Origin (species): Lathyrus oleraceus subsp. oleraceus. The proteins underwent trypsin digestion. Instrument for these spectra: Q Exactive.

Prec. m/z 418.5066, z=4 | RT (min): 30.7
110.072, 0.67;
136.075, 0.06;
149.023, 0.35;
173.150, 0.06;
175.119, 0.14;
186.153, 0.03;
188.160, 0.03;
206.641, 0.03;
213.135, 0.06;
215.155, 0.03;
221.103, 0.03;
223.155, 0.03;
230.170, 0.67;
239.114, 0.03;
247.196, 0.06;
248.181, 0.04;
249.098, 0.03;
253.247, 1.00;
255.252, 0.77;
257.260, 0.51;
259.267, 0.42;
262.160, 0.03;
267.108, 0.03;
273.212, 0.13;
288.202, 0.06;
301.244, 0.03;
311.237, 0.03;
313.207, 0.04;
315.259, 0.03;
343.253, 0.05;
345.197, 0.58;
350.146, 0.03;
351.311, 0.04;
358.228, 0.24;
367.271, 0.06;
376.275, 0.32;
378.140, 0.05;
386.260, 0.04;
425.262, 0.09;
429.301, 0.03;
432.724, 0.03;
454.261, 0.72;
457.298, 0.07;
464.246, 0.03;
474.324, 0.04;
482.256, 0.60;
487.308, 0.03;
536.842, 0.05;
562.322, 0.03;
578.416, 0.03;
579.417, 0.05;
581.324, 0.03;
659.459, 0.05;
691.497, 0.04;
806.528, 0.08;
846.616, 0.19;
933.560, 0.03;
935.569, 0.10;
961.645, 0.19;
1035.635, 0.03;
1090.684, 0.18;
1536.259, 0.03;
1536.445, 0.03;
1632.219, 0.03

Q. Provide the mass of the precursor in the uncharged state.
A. 1669.997 Da [(m/z − 1.00728) × 4].

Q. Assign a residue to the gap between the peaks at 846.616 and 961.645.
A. With a residue mass of 115.027, aspartate (D) matches the gap of 115.029.

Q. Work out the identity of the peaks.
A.
y1 +K(tmt)	376.275
y2++ +K(tmt)	367.271
y3 +I	846.616
y4 +D	961.645
y5 +E	1090.684
b1 +(tmt)-D	345.197
b2 +H	482.256
b3 +V	581.324
y5-H2O++	536.842
b2-H2O	464.246
a2	454.261
immonium H	110.072
whole tag	230.170

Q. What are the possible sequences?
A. (tmt)-DHVEDIK(tmt)K(tmt)
How sure: 99%

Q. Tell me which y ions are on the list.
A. y1, y2, y3, y4 and y5.

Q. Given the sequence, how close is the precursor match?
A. +0.1 ppm, based on a calculated m/z of 418.5066.

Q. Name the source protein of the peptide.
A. Glucose-6-phosphate isomerase (KIW84_011990, A0A9D5BGD5, Pisum sativum), residues 18 to 25.

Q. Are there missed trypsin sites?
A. Yes: after K7 (1 in all).